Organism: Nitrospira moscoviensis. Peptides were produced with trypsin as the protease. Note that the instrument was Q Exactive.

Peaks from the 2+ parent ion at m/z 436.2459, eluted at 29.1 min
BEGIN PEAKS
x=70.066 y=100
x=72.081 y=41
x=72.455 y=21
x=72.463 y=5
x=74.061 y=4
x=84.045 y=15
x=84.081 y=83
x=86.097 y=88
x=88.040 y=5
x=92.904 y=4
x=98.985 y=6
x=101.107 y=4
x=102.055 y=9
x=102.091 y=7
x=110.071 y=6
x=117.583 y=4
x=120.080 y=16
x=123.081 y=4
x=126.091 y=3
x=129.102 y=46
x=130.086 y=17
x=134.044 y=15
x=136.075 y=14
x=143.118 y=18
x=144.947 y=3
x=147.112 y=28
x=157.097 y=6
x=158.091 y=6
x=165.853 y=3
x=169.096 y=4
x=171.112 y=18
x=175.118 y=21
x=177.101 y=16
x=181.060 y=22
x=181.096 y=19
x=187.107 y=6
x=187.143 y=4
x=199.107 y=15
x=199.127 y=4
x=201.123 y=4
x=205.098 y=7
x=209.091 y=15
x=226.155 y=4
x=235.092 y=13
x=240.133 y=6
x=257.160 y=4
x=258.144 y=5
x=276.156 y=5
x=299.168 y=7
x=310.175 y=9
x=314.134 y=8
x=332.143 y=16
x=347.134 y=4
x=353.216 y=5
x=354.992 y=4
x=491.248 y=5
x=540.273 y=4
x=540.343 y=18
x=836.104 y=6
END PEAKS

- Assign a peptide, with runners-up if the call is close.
  KQLGLPTD
Assignment confidence: 95%
Alternative assignments: -

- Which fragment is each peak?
  134.044 y1; 235.092 y2; 332.143 y3; 257.160 b2; 540.343 b5; 314.134 y3-H2O; 240.133 b2-NH3; 353.216 b3-NH3; 101.107 a1; 299.168 int QLG; 70.066 P immonium; 74.061 T immonium; 84.045 Q-NH3 immonium; 84.081 K-NH3 immonium; 86.097 L/I immonium; 88.040 D immonium

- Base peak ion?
  The m/z 70.066 peak is P immonium, meaning the immonium ion of proline.

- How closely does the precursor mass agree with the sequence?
  Compared with the calculated m/z (436.2478), the error amounts to -4.4 ppm.